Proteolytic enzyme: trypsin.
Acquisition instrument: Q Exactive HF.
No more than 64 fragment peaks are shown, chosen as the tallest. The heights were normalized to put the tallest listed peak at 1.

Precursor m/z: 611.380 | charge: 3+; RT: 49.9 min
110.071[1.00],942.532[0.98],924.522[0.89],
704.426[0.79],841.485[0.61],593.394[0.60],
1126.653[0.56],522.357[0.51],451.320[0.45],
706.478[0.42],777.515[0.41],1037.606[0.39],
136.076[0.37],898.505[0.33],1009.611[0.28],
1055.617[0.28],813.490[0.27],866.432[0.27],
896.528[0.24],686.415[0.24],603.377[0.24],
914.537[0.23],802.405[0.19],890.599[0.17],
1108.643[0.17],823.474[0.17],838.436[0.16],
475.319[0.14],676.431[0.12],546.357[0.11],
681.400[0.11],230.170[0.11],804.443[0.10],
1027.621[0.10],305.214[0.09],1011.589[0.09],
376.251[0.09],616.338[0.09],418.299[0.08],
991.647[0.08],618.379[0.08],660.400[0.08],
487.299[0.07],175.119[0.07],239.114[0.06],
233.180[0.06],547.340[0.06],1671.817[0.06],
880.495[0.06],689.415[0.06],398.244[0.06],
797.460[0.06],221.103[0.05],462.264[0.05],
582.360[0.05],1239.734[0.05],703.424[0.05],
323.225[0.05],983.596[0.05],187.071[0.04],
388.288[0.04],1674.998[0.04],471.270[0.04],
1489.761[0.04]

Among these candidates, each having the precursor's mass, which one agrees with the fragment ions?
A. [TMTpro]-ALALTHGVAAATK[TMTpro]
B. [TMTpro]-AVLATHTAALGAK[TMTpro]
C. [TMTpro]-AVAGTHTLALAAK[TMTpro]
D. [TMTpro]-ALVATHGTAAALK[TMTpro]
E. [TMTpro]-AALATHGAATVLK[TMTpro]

Result: C, [TMTpro]-AVAGTHTLALAAK[TMTpro].

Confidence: confident, 99%
Explained peaks: {"immonium H": 110.071, "int. TH-H2O": 221.103, "int. TH": 239.114, "cleaved tag": 305.214, "b1": 376.251, "y1": 451.320, "b2": 475.319, "y2": 522.357, "b3": 546.357, "y3": 593.394, "b4": 603.377, "a5": 676.431, "b5-H2O": 686.415, "b5": 704.426, "y4": 706.478, "y5": 777.515, "a6": 813.490, "b6-H2O": 823.474, "b6": 841.485, "y6": 890.599, "a7": 914.537, "b7-H2O": 924.522, "b7": 942.532, "y7": 991.647, "a8": 1027.621, "b8-H2O": 1037.606, "b8": 1055.617, "b9-H2O": 1108.643, "b9": 1126.653, "b10": 1239.734}